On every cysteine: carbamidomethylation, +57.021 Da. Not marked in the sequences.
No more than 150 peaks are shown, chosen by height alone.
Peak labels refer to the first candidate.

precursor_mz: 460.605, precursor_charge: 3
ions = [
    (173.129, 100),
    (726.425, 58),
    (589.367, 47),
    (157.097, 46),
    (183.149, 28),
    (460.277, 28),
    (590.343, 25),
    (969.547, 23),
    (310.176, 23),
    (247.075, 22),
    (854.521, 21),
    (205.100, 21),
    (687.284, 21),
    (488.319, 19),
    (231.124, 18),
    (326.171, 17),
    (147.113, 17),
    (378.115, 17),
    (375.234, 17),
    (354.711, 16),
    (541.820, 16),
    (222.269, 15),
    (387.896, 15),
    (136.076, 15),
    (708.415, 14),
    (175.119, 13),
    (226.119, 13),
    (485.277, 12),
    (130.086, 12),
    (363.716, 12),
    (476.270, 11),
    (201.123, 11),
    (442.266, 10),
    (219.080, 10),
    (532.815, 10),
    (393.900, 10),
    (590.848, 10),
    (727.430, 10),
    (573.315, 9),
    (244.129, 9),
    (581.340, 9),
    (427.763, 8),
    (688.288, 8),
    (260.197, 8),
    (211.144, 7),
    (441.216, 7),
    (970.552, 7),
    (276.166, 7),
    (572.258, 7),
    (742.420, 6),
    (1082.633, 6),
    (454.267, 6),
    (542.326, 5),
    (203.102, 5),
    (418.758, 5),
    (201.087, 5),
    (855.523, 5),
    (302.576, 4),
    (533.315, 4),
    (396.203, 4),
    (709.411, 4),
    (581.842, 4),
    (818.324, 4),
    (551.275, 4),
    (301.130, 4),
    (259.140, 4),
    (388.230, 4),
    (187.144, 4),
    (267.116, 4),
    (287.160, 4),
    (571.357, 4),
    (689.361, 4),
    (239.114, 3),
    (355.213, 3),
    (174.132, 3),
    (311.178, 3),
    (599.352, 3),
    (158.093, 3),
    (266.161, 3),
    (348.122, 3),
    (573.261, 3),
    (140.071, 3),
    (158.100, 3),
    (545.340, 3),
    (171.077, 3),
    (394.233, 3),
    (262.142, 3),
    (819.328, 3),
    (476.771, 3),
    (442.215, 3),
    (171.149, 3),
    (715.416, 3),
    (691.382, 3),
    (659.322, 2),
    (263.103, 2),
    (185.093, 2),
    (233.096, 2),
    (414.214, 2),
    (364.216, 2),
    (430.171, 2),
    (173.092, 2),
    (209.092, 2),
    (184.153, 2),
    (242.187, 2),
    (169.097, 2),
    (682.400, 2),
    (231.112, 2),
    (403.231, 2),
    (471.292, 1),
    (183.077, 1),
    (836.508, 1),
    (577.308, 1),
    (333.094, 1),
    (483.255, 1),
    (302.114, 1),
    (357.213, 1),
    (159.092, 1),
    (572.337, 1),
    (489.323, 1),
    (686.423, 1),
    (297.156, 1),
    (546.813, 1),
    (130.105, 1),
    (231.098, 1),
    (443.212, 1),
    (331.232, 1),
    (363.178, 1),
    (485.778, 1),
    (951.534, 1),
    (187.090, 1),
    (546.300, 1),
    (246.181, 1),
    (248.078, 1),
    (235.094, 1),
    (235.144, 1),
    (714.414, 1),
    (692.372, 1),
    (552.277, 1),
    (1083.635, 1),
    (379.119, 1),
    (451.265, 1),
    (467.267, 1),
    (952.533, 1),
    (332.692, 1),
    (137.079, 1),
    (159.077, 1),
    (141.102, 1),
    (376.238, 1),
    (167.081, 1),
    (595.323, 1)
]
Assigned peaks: y1-NH3 at 158.09, a2 at 173.13, a2 M+1 at 174.13, y1 at 175.12, internal-LP-CO at 183.15, internal-LP-CO M+1 at 184.15, b2 at 201.12, internal-LP at 211.14, internal-HT at 239.11, internal-DK at 244.13, y2-NH3 at 259.14, internal-KH at 266.16, y2 at 276.17, internal-PLD at 326.17, y6-H2O 2+ at 354.71, y6-H2O 2+ M+1 at 355.21, internal-LDK at 357.21, y6 2+ at 363.72, y6 2+ M+1 at 364.22, y3 at 375.23, y3 M+1 at 376.24, y10 3+ at 393.90, y10 3+ M+1 at 394.23, y7-H2O 2+ at 418.76, y7 2+ at 427.76, internal-HTLV at 451.27, internal-PLDK at 454.27, y4-NH3 at 471.29, y8-H2O 2+ at 476.27, y8-H2O 2+ M+1 at 476.77, y8 2+ at 485.28, y8 2+ M+1 at 485.78, y4 at 488.32, y4 M+1 at 489.32, y9-H2O 2+ at 532.82, y9-H2O 2+ M+1 at 533.32, y9 2+ at 541.82, y9 2+ M+1 at 542.33, y5-H2O at 571.36, y5-NH3 at 572.34, y10-H2O 2+ at 581.34, y10-H2O 2+ M+1 at 581.84, y5 at 589.37, y10 2+ at 590.34, y10 2+ M+1 at 590.85, internal-PLDKHT at 692.37, y6-H2O at 708.42, y6 at 726.43, y6 M+1 at 727.43, y7-H2O at 836.51, y7 at 854.52, y7 M+1 at 855.52, y8-H2O at 951.53, y8-H2O M+1 at 952.53, y8 at 969.55, y8 M+1 at 970.55, y9 at 1082.63, y9 M+1 at 1083.64
Sequence: SLPLDKHTLVTR (confidence 0.99)
Modifications: none
Monoisotopic mass: 1378.7932 Da
Share of listed intensity explained: 56%
Taxon: Cajanus cajan
Precursor neutral mass: 1378.793 Da
Residues the ladder does not order: S1-L2

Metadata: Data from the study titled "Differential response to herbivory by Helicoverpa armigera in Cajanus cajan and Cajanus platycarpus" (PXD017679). Biological source: Cajanus cajan. Sample conditions: material: leaf. Digestion was done with trypsin. Data were collected on Q Exactive HF.